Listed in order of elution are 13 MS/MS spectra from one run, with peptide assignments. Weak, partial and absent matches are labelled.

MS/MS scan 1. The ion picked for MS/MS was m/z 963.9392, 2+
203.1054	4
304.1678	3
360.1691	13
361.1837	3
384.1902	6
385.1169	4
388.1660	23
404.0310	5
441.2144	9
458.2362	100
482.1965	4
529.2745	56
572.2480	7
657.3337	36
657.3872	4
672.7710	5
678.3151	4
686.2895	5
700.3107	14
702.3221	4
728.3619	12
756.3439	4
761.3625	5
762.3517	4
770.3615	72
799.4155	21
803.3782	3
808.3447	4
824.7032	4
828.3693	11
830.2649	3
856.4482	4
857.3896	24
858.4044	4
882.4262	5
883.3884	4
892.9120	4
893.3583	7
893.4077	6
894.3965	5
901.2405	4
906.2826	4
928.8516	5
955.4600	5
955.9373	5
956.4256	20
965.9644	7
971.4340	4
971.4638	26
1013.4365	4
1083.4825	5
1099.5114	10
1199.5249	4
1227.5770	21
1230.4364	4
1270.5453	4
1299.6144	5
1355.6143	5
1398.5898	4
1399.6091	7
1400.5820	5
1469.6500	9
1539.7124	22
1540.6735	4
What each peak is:
  360.17 a4
  361.18 y3
  388.17 b4
  441.21 y4-NH3
  458.24 y4
  529.27 y5
  572.25 b6
  657.33 y7
  678.32 y15²⁺
  700.31 b8
  728.36 y8
  761.36 y17-H2O²⁺
  770.36 y17²⁺
  799.42 y9
  828.37 b9
  857.39 y18²⁺
  892.91 y19²⁺
  893.41 y19²⁺ M+1
  956.43 b10
  971.46 y11
  1013.44 b11
  1099.51 y12
  1199.52 b13
  1227.58 y13
  1270.55 b14
  1355.61 y15
  1398.59 b16
  1469.65 b17
  1539.71 y17
Best candidate: AAAC[Propionamide]PSGAQQGDAAGAAPGER (0.99)
Theoretical neutral mass: 1925.8650 Da; Error: -0.6 ppm; Explained intensity: 78%; Protein match: Neuronal pentraxin receptor (NPTXR, O95502); Species: Homo sapiens; Termini: one end was not made by the enzyme

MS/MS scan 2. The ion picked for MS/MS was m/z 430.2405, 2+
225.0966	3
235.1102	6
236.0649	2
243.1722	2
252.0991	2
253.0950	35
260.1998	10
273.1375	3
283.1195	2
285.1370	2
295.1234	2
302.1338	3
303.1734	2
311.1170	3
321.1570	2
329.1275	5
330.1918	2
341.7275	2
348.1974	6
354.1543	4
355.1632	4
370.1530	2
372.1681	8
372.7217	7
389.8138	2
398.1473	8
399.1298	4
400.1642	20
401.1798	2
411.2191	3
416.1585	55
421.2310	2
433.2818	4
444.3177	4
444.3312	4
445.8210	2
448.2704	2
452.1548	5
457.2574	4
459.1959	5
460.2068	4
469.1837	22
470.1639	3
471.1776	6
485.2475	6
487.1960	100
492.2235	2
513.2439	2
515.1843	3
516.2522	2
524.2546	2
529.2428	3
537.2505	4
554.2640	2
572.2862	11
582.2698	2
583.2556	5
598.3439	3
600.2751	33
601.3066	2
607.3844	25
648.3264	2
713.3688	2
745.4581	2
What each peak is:
  225.10 a2
  235.11 int YA
  243.17 y2-NH3
  253.10 b2
  260.20 y2
  372.17 int HYA
  372.72 y6²⁺
  398.15 b3-H2O
  416.16 b3
  421.23 precursor-H2O²⁺
  444.32 y4
  469.18 b4-H2O
  487.20 b4
  572.29 a5
  582.27 b5-H2O
  600.28 b5
  607.38 y5
  713.37 b6
Best candidate: DHYAIIK (0.99)
Theoretical neutral mass: 858.4600 Da; Error: +7.5 ppm; Explained intensity: 68%; Protein match: Large ribosomal subunit protein uL23 (RPL23A, P62750); Species: Homo sapiens; Termini: one end was not made by the enzyme

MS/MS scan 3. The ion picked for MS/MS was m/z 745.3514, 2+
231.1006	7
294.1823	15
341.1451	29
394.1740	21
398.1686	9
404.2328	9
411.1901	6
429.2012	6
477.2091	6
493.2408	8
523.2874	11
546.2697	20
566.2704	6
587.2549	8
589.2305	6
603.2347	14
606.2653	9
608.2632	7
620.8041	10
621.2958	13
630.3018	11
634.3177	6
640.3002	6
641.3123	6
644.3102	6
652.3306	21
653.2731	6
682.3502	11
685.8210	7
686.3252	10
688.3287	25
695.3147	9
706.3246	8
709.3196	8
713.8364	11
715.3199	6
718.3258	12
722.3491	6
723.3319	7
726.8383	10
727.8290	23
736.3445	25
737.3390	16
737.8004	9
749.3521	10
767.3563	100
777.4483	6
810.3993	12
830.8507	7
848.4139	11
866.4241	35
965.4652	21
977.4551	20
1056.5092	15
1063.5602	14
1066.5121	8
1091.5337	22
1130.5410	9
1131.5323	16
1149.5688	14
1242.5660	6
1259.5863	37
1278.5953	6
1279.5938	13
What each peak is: no ion series assigned
Best candidate: no reliable match

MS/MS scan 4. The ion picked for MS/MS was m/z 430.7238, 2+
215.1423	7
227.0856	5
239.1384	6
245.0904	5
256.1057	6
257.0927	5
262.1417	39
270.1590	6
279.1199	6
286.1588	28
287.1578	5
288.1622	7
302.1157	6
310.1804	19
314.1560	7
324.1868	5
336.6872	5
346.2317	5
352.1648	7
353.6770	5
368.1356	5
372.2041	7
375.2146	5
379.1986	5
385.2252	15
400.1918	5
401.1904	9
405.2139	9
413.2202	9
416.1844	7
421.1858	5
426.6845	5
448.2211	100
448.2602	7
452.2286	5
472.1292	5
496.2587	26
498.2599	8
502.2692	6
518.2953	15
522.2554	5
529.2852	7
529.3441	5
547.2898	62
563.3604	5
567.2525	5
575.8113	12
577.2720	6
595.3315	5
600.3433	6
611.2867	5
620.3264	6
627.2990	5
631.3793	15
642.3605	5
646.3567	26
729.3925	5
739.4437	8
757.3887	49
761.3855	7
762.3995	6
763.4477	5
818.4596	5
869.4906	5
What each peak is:
  262.14 y2
  286.16 a3
  314.16 b3
  385.23 a4
  413.22 b4
  448.22 y3
  529.29 y4-H2O
  547.29 y4
  646.36 y5
  729.39 y6
Best candidate: MT[Dehydrated]VVWDK (0.90)
Theoretical neutral mass: 859.4262 Da; Error: +7.9 ppm; Explained intensity: 42%; Protein match: Dihydropyrimidinase-related protein 1 (CRMP1, Q14194); Species: Homo sapiens

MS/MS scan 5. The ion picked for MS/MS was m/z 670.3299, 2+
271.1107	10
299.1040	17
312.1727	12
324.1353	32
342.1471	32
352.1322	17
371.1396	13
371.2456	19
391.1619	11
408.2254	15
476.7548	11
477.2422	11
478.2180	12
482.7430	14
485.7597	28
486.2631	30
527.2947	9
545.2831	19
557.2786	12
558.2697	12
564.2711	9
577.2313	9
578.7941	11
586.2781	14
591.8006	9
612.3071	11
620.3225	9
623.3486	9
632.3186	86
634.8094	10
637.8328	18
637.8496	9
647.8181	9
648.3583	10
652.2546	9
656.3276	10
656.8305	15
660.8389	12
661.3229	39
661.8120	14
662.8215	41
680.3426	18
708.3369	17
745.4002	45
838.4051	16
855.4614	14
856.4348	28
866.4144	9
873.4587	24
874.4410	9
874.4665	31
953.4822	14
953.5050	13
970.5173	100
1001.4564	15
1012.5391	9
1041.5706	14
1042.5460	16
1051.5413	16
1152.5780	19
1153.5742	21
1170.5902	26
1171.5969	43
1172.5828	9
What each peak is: no ion series assigned
Best candidate: not identified

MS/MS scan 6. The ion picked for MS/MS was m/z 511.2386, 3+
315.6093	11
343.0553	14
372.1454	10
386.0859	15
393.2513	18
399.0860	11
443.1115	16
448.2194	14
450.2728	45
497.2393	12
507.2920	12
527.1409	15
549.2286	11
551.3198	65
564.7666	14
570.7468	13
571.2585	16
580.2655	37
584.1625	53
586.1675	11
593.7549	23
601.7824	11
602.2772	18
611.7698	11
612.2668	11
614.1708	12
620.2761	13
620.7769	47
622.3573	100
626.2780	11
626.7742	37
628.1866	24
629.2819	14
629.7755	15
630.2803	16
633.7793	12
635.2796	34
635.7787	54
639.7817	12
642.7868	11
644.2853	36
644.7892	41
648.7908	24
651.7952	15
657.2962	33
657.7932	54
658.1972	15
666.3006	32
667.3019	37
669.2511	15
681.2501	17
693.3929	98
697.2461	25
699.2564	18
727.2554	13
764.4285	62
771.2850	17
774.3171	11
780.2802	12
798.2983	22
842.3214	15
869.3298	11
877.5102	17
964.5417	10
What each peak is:
  393.25 y3
  450.27 y4
  551.32 y5
  622.36 y6
  657.30 y14-H2O²⁺
  666.30 y14²⁺
  693.39 y7
  764.43 y8
  877.51 y9
  964.54 y10
Best candidate: TVEGAGSIAAATGFVK with an iron(III) ion in place of three protons (+52.911 Da) (unlocalised) (0.90)
Protein match: Alpha-synuclein (SNCA, P37840); Species: Homo sapiens

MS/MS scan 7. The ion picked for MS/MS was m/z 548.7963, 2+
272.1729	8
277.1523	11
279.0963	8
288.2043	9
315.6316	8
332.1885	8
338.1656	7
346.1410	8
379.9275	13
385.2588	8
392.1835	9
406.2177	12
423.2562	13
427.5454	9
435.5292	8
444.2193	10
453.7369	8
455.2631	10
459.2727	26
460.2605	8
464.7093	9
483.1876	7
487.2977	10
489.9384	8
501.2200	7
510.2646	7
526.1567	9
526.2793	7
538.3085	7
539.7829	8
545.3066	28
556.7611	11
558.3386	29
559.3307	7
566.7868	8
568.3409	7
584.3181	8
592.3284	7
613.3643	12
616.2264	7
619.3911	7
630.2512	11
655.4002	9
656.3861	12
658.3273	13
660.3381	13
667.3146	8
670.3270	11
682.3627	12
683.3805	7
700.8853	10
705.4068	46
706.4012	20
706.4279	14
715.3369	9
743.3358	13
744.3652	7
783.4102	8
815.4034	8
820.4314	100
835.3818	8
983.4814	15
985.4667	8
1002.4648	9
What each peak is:
  277.15 b2
  288.20 y2
  392.18 b3
  459.27 y4
  539.78 precursor-H2O²⁺
  558.34 y5
  705.41 y6
  820.43 y7
Best candidate: LYDFVGNIR (0.99)
Theoretical neutral mass: 1095.5713 Da; Error: +6.2 ppm; Explained intensity: 30%; Protein match: Phospholipid-transporting ATPase IA (ATP8A1, Q9Y2Q0); Species: Homo sapiens; Termini: one end was not made by the enzyme

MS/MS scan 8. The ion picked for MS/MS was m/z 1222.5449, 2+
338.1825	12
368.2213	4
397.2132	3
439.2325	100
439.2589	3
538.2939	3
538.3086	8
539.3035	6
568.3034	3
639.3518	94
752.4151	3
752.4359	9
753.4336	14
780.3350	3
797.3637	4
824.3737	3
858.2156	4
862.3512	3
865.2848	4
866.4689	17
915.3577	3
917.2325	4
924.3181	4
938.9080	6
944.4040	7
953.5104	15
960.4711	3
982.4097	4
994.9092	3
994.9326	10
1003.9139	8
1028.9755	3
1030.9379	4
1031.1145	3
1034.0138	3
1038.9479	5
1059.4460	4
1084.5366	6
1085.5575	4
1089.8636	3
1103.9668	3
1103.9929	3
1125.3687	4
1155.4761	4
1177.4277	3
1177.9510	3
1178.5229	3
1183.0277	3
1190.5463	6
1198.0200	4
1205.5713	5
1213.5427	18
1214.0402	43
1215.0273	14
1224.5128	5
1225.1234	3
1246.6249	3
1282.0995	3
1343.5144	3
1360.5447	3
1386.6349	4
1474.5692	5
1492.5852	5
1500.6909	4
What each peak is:
  338.18 y2
  439.23 y3
  538.29 y4
  639.35 y5
  752.44 y6
  866.47 y7
  944.40 b8
  953.51 y8
  1030.94 y17²⁺
  1084.54 y9
  1213.54 precursor-H2O²⁺
  1214.04 precursor-NH3²⁺
  1343.51 b11-NH3
  1360.54 b11
  1386.63 y11
  1474.57 b12-NH3
  1500.69 y12
Best candidate: [Formyl]-LIEAEDNMNC[Propionamide]QMSNITVTYR (0.75)

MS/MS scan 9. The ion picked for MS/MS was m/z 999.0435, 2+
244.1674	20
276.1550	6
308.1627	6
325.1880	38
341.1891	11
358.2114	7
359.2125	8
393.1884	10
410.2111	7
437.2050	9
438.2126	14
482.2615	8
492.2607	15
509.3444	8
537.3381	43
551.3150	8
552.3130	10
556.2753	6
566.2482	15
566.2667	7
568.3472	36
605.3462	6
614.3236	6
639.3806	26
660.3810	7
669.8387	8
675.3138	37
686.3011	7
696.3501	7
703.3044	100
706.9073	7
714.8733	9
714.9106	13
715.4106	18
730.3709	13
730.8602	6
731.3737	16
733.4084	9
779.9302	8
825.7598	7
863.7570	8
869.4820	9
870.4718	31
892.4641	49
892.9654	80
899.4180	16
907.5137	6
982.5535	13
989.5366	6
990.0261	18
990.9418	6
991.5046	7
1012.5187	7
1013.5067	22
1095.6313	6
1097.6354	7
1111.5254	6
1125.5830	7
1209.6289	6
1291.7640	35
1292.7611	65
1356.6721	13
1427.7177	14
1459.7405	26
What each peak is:
  393.19 y3
  492.26 y4
  509.34 a5
  537.34 b5
  605.35 y5
  730.37 y13²⁺
  733.41 y7
  892.46 y16²⁺
  892.97 y16²⁺ M+1
  907.51 b8
  989.54 precursor-H2O²⁺
  990.03 precursor-NH3²⁺
  1459.74 y13
Best candidate: VLPNLPC[Propionamide]VVQEGAIVM[Oxidation]AR at M+1 (0.75)

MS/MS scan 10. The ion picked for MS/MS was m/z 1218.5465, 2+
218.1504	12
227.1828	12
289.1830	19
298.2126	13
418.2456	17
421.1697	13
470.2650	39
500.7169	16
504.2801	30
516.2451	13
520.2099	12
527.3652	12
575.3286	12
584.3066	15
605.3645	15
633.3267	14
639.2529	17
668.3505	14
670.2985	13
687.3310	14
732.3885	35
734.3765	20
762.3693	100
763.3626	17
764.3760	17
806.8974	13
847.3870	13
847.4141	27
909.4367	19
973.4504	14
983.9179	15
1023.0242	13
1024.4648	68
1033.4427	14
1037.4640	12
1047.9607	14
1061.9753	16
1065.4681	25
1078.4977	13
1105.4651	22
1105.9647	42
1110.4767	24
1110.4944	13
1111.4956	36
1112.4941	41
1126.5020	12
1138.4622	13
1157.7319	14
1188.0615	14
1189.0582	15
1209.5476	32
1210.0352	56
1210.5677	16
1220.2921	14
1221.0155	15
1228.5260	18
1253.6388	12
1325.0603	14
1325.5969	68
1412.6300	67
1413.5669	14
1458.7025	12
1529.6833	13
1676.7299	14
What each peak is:
  218.15 y2
  289.18 y3
  298.21 b3
  470.27 b5
  504.28 y5
  633.33 b6
  732.39 y7
  734.38 a7
  762.37 b7
  847.41 y8
  909.44 b8
  983.92 y16²⁺
  1024.46 b9
  1065.47 y9
  1105.47 y19²⁺
  1105.96 y19²⁺ M+1
  1111.50 b10
  1112.49 b10 M+1
  1209.55 precursor-H2O²⁺
  1210.04 precursor-NH3²⁺
  1325.60 y11
  1412.63 y12
Best candidate: ILAGDYEFDSPYW[Dioxidation]DDISQAAK (0.90)
Theoretical neutral mass: 2435.0805 Da; Error: -0.8 ppm; Explained intensity: 57%; Protein match: CaM kinase-like vesicle-associated protein (CAMKV, Q8NCB2); Species: Homo sapiens

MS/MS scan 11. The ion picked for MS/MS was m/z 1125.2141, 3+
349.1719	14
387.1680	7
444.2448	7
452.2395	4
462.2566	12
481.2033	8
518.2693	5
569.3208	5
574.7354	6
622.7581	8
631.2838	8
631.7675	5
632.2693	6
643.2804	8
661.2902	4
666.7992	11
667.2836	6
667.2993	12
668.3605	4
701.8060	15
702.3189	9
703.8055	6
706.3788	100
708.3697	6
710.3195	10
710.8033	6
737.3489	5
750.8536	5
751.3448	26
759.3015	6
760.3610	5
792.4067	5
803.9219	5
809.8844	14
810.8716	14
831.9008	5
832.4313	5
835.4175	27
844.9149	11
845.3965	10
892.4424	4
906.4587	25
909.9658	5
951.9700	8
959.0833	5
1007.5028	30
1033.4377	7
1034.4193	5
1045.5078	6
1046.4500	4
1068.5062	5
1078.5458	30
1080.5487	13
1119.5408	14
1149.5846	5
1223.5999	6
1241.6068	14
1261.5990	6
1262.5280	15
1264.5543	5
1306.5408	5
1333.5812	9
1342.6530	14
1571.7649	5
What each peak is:
  349.17 y3
  444.24 y4-H2O
  462.26 y4
  481.20 b4
  622.76 b10-H2O²⁺
  631.77 b10²⁺
  632.27 b10²⁺ M+1
  667.28 b11²⁺
  701.81 b12-H2O²⁺
  706.38 y6
  710.80 b12²⁺
  751.34 b13-H2O²⁺
  759.30 b6
  809.88 b14²⁺
  835.42 y7
  845.40 b15²⁺
  906.46 y8
  1007.50 y9
  1034.42 b8
  1078.55 y10
  1119.54 precursor-NH3³⁺
  1223.60 y11-H2O
  1241.61 y11
  1261.60 b23-NH3²⁺
  1262.53 b10
  1333.58 b11
  1342.65 y12
  1571.76 y14
Best candidate: VEN[Deamidated]HYDFQDIASVVALTQTYATAEPFIDSK (0.85)
Theoretical neutral mass: 3372.6038 Da; Error: +4.9 ppm; Explained intensity: 65%; Protein match: Synapsin-2 (SYN2, Q92777); Species: Homo sapiens

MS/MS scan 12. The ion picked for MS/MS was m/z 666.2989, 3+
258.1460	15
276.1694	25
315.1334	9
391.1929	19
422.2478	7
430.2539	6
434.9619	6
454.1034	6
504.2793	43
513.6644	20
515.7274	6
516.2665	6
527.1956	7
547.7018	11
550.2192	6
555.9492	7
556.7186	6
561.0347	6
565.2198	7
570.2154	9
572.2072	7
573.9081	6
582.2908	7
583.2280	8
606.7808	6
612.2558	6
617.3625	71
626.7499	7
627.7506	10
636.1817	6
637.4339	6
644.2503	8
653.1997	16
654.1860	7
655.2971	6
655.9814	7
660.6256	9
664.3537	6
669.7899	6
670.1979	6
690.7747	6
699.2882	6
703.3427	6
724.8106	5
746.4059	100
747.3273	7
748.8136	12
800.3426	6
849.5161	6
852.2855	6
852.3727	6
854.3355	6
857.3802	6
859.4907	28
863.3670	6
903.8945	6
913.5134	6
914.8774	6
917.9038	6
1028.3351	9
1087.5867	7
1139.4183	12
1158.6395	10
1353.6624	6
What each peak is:
  258.15 a3
  276.17 y2
  315.13 int NEA
  391.19 y3
  504.28 y4
  617.36 y5
  660.63 precursor-NH3³⁺
  746.41 y6
  857.38 b8
  859.49 y7
Best candidate: DGLNEAWADLLELIDTR with an iron(III) ion in place of three protons (+52.911 Da) (unlocalised) (0.40)

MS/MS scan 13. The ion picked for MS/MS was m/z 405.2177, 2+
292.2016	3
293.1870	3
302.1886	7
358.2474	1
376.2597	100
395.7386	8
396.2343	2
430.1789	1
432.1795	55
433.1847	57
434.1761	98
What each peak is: no ion series assigned
Best candidate: none found

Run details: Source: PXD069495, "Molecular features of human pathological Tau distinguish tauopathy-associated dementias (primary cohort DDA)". Species sampled: Homo sapiens. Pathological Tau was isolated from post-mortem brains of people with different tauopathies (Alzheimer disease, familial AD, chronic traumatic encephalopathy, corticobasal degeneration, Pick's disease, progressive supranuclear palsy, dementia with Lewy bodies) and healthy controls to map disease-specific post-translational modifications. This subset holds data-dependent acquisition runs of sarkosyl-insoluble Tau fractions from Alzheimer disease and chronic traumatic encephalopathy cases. Recorded for this sample: material: cerebral cortex; clinical group: chronic traumatic encephalopathy; extract: sarkosyl-insoluble fraction. The protease used was trypsin. Spectra were acquired on timsTOF Pro.